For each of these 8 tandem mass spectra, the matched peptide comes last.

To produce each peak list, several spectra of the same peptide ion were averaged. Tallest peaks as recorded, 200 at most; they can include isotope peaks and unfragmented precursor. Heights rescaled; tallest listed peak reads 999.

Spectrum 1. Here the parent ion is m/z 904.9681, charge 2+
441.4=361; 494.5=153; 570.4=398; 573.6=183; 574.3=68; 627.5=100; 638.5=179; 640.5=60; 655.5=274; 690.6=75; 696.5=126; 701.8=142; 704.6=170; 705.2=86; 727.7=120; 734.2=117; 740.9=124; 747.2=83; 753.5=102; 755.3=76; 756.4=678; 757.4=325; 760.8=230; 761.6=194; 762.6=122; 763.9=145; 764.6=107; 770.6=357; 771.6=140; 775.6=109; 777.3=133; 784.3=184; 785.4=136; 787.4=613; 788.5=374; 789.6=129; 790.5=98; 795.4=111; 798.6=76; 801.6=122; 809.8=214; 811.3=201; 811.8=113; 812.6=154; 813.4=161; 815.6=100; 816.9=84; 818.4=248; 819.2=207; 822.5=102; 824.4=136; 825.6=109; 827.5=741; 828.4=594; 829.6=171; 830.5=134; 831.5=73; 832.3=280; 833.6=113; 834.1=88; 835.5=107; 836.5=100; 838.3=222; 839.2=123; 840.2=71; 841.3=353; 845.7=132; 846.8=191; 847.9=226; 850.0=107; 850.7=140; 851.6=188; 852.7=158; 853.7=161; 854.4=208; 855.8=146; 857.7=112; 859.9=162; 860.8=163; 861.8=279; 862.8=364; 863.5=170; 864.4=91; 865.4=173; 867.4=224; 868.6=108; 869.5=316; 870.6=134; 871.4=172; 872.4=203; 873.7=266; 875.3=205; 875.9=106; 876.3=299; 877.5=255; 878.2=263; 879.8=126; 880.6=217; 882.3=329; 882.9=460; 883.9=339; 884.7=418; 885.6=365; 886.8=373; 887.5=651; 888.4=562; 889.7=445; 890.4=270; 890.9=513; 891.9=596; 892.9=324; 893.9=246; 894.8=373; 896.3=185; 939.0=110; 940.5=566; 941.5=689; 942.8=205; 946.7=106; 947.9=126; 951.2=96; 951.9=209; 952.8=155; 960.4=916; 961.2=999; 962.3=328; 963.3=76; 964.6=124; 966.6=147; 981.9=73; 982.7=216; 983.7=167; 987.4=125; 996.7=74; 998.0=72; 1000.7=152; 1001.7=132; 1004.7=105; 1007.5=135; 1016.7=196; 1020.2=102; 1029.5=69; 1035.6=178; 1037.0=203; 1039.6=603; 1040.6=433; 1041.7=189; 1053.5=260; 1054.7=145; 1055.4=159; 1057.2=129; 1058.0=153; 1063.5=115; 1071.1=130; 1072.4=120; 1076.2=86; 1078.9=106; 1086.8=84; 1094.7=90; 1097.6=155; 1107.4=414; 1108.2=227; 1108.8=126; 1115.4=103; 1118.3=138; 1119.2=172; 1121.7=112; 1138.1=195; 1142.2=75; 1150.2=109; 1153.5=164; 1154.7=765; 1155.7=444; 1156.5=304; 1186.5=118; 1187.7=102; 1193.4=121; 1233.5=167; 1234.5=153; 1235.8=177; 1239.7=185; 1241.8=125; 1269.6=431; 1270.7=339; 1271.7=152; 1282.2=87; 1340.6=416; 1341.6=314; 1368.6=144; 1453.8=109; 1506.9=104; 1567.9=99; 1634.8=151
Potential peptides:
* KINLADDVLAWEHER | confident
Explained intensity: 25%
Protein match: BOS complex subunit NCLN (Ncln, Q5XIA1)
Assigned peaks: 441.4 y3, 570.4 y4, 638.5 b6-NH3, 655.5 b6, 756.4 y5, 757.4 y5 isotope, 770.6 b7, 771.6 b7 isotope, 827.5 y6, 841.3 y14++, 869.5 b8, 870.6 b8 isotope, 896.3 precursor-H2O++, 940.5 y7, 964.6 b9-H2O, 982.7 b9, 983.7 b9 isotope, 1035.6 b10-H2O, 1039.6 y8, 1040.6 y8 isotope, 1053.5 b10, 1054.7 b10 isotope, 1154.7 y9, 1155.7 y9 isotope, 1239.7 b11, 1269.6 y10, 1270.7 y10 isotope, 1340.6 y11, 1341.6 y11 isotope, 1453.8 y12, 1567.9 y13, 1634.8 b14

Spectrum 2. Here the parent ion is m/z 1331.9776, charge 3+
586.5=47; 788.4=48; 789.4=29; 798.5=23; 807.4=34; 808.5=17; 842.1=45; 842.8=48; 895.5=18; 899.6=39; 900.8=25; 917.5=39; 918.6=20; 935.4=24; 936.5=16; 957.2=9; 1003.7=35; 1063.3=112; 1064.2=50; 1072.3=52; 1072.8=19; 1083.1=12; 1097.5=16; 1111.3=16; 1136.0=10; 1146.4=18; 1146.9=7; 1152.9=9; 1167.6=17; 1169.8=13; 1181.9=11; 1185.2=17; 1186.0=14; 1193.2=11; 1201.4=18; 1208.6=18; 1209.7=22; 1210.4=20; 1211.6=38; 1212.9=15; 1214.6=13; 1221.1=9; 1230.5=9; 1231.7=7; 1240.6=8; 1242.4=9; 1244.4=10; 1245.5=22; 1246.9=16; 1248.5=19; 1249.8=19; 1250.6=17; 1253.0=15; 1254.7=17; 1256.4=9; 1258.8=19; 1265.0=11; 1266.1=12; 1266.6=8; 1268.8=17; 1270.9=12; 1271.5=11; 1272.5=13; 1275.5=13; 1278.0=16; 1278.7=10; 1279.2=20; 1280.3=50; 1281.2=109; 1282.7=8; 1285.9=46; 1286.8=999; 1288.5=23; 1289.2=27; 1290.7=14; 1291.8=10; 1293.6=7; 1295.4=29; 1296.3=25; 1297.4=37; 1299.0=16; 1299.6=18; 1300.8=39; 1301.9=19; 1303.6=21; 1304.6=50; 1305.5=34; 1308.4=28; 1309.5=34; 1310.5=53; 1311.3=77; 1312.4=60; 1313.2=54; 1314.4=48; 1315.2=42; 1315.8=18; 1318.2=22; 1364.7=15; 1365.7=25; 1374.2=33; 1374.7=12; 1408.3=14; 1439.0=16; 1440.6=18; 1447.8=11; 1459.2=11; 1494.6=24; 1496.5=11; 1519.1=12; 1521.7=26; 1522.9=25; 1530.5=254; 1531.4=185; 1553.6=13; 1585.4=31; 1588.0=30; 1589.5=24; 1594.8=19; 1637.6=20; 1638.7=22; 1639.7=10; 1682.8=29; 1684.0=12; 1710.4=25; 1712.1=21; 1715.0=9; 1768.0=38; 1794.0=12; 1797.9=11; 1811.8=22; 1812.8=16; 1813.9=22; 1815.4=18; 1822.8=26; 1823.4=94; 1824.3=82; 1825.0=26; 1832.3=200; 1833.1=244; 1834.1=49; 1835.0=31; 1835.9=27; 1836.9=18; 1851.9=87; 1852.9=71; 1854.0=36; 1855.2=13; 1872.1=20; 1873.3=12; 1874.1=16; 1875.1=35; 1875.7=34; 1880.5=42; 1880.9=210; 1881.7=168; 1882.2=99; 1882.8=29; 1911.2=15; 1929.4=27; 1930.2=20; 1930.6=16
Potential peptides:
* HPPELFVDALEQQAQARPDQVALVC[+57.0215]TGSEGC[+57.0215]SITNR | confident
Explained intensity: 14%
Protein match: Long-chain fatty acid transport protein 5 (Slc27a5, Q9ES38)
Assigned peaks: 807.4 y7, 808.5 y7 isotope, 935.4 b8, 1530.5 y28++, 1832.3 y33++, 1851.9 y17, 1852.9 y17 isotope, 1880.9 y34++

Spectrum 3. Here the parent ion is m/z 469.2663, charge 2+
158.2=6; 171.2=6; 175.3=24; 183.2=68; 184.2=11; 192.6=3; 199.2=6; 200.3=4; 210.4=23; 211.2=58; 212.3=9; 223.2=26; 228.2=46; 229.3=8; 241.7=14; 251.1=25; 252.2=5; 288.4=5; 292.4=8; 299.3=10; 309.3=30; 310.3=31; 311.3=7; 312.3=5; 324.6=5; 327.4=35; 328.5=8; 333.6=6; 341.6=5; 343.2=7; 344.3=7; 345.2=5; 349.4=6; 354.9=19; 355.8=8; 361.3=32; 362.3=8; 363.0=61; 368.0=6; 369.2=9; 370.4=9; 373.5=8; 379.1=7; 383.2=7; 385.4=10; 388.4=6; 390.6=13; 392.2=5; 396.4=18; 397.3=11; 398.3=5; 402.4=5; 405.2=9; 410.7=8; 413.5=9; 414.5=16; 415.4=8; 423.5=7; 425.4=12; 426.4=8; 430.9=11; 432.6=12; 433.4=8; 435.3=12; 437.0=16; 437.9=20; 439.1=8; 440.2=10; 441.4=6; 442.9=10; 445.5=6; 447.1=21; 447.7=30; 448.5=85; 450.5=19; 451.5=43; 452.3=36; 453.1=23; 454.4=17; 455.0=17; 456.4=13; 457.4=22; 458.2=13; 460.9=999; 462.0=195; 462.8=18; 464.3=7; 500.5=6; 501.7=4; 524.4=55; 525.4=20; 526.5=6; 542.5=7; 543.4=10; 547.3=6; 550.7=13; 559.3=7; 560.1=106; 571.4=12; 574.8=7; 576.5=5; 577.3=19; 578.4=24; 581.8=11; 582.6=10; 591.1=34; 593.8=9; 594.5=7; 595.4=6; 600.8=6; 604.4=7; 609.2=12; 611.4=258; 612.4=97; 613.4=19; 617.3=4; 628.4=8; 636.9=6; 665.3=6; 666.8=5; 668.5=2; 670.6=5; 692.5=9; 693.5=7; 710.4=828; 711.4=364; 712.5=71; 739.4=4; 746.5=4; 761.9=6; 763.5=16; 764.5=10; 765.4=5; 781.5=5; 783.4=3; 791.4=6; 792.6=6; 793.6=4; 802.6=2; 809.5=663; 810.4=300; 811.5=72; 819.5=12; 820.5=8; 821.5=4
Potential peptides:
* KVVSYWR | confident
Explained intensity: 50%
Protein match: Epoxide hydrolase 1 (Ephx1, P07687)
Assigned peaks: 175.3 y1, 211.2 b2-NH3, 228.2 b2, 309.3 b3-H2O, 310.3 b3-NH3, 327.4 b3, 361.3 y2, 362.3 y2 isotope, 524.4 y3, 525.4 y3 isotope, 611.4 y4, 612.4 y4 isotope, 710.4 y5, 711.4 y5 isotope, 809.5 y6, 810.4 y6 isotope

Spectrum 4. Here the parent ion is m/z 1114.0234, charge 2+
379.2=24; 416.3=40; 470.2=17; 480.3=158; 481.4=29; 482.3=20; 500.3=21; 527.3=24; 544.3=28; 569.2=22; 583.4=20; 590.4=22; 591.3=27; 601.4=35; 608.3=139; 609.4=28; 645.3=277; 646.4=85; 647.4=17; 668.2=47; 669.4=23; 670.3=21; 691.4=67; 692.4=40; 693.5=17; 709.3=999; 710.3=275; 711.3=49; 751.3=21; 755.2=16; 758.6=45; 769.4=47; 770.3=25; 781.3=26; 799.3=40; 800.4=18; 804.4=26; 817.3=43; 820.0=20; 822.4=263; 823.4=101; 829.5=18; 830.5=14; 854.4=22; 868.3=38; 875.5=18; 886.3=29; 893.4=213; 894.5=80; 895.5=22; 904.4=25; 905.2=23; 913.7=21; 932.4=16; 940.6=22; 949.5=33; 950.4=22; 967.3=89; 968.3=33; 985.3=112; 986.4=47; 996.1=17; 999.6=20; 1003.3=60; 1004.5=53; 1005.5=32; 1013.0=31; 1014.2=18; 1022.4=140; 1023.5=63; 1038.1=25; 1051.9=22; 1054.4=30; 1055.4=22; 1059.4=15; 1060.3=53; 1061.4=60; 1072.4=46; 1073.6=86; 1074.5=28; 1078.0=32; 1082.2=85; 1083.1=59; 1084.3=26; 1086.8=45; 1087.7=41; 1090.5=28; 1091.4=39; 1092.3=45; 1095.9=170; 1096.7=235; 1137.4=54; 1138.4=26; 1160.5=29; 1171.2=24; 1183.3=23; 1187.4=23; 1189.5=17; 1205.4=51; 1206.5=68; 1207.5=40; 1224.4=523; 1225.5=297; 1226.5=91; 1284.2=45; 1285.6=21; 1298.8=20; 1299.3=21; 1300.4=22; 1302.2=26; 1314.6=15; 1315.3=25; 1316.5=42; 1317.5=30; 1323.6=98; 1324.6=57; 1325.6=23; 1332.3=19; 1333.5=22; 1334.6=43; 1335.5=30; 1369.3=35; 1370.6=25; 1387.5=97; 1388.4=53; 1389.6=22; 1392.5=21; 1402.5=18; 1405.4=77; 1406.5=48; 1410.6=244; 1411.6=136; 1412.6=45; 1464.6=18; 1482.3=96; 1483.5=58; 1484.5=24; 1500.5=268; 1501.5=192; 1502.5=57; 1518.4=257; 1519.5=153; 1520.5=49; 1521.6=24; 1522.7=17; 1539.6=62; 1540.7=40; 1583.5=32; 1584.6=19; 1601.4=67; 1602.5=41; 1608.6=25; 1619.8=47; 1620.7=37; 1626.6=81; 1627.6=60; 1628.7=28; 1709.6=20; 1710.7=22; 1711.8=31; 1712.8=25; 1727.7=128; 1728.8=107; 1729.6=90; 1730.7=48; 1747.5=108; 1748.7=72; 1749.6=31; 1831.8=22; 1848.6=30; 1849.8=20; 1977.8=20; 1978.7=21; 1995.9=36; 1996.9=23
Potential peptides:
* LSEAVTSESVSDEAITQTM[+15.9949]GR | confident
Explained intensity: 48%
Protein match: Threonine synthase-like 2 (Thnsl2, Q5M7T9)
Assigned peaks: 379.2 y3, 480.3 y4, 481.4 y4 isotope, 500.3 b5, 601.4 b6, 608.3 y5, 609.4 y5 isotope, 709.3 y6, 710.3 y6 isotope, 799.3 b8-H2O, 800.4 b8-H2O isotope, 804.4 y7-H2O, 817.3 b8, 822.4 y7, 823.4 y7 isotope, 886.3 b9-H2O, 893.4 y8, 894.5 y8 isotope, 904.4 b9, 1022.4 y9, 1023.5 y9 isotope, 1072.4 b11-H2O, 1090.5 b11, 1137.4 y10, 1138.4 y10 isotope, 1187.4 b12-H2O, 1206.5 y11-H2O, 1224.4 y11, 1225.5 y11 isotope, 1316.5 b13-H2O, 1317.5 b13-H2O isotope, 1323.6 y12, 1324.6 y12 isotope, 1334.6 b13, 1335.5 b13 isotope, 1387.5 b14-H2O, 1388.4 b14-H2O isotope, 1410.6 y13, 1411.6 y13 isotope, 1539.6 y14, 1540.7 y14 isotope, 1619.8 b16, 1620.7 b16 isotope, 1626.6 y15, 1627.6 y15 isotope, 1727.7 y16, 1728.8 y16 isotope, 1831.8 b18-NH3, 1977.8 b19-H2O, 1978.7 b19-H2O isotope, 1995.9 b19, 1996.9 b19 isotope

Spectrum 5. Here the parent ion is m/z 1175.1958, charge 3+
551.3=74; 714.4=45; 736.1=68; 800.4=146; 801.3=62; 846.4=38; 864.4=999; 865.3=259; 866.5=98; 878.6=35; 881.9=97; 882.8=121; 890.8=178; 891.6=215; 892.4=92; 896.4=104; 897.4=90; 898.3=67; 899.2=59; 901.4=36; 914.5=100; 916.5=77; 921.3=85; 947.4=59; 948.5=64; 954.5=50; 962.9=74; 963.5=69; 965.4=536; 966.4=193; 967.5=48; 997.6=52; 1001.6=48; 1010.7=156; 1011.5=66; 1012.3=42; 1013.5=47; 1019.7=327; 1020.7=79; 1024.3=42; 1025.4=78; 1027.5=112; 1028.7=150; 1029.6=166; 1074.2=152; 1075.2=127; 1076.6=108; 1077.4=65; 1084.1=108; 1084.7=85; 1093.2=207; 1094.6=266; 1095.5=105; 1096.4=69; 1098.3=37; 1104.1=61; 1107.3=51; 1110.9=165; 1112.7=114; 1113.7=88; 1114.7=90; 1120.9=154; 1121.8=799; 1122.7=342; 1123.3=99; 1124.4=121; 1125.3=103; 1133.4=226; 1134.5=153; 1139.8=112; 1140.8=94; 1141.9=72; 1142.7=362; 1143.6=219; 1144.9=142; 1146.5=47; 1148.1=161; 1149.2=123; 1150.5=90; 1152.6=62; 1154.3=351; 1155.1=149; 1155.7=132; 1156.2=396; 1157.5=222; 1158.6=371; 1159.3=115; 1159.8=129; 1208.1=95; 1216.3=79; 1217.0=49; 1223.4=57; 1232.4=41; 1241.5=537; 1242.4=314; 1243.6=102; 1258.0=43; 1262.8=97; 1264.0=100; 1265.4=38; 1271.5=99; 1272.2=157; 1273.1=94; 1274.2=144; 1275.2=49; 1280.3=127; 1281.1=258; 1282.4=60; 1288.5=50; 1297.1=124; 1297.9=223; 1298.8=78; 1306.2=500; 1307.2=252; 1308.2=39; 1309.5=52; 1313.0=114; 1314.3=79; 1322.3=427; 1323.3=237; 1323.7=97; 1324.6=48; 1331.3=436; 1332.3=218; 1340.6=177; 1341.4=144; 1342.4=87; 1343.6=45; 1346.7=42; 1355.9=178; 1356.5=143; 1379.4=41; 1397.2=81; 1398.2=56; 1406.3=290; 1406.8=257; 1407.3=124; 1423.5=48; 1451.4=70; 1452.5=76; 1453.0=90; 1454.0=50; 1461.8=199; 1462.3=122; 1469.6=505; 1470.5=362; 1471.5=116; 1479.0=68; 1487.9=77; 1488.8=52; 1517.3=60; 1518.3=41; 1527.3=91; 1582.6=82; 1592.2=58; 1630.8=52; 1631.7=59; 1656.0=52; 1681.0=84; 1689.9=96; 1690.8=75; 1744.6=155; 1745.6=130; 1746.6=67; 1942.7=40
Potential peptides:
* LTEELQTVENGYHDNPTLEVM[+15.9949]ETPSEM[+15.9949]QEK | fairly confident
Explained intensity: 24%
Protein match: Podocalyxin (Podxl, Q9WTQ2)
Assigned peaks: 551.3 y4, 714.4 b6, 846.4 y7-H2O, 864.4 y7, 865.3 y7 isotope, 914.5 b8, 947.4 y8-H2O, 965.4 y8, 966.4 y8 isotope, 1074.2 y18++, 1094.6 y9, 1095.5 y9 isotope, 1155.7 y19++, 1157.5 b10, 1241.5 y10, 1242.4 y10 isotope, 1280.3 b22++, 1340.6 y11, 1341.4 y11 isotope, 1469.6 y12, 1470.5 y12 isotope, 1582.6 y13

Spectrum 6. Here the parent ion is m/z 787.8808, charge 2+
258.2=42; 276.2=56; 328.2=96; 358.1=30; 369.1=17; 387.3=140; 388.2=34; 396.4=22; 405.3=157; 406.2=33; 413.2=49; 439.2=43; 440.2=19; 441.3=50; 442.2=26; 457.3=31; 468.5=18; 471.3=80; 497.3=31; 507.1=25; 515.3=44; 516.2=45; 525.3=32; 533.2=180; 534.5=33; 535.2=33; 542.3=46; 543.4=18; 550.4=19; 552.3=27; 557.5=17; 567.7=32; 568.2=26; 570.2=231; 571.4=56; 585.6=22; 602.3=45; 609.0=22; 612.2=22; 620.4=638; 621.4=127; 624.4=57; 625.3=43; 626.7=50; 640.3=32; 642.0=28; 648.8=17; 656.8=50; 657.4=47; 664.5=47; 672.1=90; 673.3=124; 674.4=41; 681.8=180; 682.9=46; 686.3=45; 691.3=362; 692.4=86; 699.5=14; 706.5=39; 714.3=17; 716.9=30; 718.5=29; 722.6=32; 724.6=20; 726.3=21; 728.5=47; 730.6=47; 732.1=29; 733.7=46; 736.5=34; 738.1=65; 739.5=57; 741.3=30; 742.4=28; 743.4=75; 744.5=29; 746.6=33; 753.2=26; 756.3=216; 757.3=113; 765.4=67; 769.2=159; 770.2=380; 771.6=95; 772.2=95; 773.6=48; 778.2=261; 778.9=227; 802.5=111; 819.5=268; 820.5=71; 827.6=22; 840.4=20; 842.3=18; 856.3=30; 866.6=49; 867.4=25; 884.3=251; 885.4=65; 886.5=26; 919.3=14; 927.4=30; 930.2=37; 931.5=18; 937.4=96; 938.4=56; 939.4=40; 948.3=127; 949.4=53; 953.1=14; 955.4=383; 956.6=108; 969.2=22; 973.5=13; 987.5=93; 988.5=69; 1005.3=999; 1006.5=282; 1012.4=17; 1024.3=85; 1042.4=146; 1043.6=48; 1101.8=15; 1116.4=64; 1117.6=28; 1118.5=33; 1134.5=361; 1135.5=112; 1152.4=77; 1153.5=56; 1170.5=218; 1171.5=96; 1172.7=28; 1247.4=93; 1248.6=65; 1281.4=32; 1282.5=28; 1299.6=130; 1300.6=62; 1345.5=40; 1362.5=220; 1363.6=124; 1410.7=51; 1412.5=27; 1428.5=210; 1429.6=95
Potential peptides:
* LVDLEGEQASQEEK | confident
Explained intensity: 62%
Assigned peaks: 276.2 y2, 328.2 b3, 405.3 y3, 406.2 y3 isotope, 413.2 a4, 441.3 b4, 516.2 y4-NH3, 533.2 y4, 542.3 a5, 552.3 b5-H2O, 570.2 b5, 602.3 y5-H2O, 620.4 y5, 621.4 y5 isotope, 681.8 y12++, 691.3 y6, 692.4 y6 isotope, 756.3 b7, 757.3 b7 isotope, 778.9 precursor-H2O++, 819.5 y7, 820.5 y7 isotope, 884.3 b8, 885.4 b8 isotope, 937.4 b9-H2O, 948.3 y8, 949.4 y8 isotope, 955.4 b9, 956.6 b9 isotope, 1005.3 y9, 1024.3 b10-H2O, 1042.4 b10, 1043.6 b10 isotope, 1116.4 y10-H2O, 1117.6 y10-H2O isotope, 1134.5 y10, 1135.5 y10 isotope, 1152.4 b11-H2O, 1170.5 b11, 1171.5 b11 isotope, 1247.4 y11, 1248.6 y11 isotope, 1299.6 b12, 1300.6 b12 isotope, 1345.5 y12-NH3, 1362.5 y12, 1363.6 y12 isotope, 1428.5 b13, 1429.6 b13 isotope

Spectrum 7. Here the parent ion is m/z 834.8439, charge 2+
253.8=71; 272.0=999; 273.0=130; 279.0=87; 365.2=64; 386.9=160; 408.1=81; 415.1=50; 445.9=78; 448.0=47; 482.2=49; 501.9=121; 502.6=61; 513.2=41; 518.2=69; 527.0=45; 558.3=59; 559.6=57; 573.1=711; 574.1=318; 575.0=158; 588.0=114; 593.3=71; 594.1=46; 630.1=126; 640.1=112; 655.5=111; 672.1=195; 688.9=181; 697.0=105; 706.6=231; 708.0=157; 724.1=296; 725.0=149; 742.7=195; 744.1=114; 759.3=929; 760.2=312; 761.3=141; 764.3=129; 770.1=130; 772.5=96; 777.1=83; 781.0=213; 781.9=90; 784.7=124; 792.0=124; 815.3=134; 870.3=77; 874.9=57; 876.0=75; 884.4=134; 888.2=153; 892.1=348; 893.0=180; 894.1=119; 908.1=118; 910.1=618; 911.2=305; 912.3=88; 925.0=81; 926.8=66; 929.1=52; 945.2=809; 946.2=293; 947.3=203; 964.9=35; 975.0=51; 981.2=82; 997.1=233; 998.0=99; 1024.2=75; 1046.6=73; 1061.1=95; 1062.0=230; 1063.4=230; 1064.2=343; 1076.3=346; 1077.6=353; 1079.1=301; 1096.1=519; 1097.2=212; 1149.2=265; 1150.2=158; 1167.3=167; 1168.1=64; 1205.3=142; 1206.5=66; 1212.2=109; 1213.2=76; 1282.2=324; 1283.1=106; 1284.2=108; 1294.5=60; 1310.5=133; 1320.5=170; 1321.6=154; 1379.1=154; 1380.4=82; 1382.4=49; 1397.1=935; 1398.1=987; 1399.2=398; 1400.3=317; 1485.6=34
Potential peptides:
* GQYDEMGESVADDPR | confident
Explained intensity: 48%
Protein match: Protein piccolo (Pclo, Q9JKS6)
Assigned peaks: 272.0 y2, 386.9 y3, 445.9 b4-H2O, 501.9 y4, 573.1 y5, 574.1 y5 isotope, 672.1 y6, 724.1 b6, 725.0 b6 isotope, 759.3 y7, 760.2 y7 isotope, 781.0 b7, 781.9 b7 isotope, 870.3 y8-H2O, 888.2 y8, 892.1 b8-H2O, 893.0 b8-H2O isotope, 910.1 b8, 911.2 b8 isotope, 945.2 y9, 946.2 y9 isotope, 997.1 b9, 998.0 b9 isotope, 1076.3 y10, 1096.1 b10, 1097.2 b10 isotope, 1149.2 b11-H2O, 1167.3 b11, 1205.3 y11, 1206.5 y11 isotope, 1282.2 b12, 1283.1 b12 isotope

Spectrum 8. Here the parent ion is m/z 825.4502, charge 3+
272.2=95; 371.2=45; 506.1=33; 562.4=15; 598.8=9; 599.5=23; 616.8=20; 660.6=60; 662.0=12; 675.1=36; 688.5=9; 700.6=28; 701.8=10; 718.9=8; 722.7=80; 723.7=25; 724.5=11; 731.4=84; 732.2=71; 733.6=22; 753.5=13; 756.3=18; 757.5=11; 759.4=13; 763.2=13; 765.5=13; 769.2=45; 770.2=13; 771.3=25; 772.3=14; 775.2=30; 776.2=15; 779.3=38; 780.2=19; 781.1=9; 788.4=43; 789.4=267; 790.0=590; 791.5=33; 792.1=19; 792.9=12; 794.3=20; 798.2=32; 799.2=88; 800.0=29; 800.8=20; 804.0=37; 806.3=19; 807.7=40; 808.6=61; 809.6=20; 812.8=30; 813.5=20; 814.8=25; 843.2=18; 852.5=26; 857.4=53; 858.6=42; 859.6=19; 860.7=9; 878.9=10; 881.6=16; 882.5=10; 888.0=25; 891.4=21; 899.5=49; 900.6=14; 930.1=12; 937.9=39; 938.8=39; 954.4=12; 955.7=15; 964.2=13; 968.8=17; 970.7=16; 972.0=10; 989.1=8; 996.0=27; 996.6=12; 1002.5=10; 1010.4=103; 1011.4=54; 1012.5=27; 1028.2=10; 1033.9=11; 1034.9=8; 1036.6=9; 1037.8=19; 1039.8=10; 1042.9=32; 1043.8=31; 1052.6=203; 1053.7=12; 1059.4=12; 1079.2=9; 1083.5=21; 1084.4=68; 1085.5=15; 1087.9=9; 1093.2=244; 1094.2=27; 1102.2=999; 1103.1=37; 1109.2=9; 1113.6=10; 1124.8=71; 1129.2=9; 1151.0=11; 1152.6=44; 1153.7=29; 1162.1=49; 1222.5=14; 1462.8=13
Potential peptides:
* LGNVLHAIQATEQSIQATDLVPR | fairly confident
Explained intensity: 38%
Protein match: Peroxisomal membrane protein 11A (Pex11a, O70597)
Assigned peaks: 272.2 y2, 371.2 y3, 599.5 y5, 700.6 y6, 722.7 b14-H2O++, 771.3 y7, 772.3 y7 isotope, 788.4 b15++, 852.5 b16++, 888.0 b17++, 899.5 y8, 900.6 y8 isotope, 996.0 b19++, 1052.6 b20++, 1093.2 b21-H2O++, 1102.2 b21++, 1152.6 y21++

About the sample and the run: Sample species: Rattus norvegicus. Fragmentation mode: CID. Expect fragment mass errors of up to 0.5 m/z.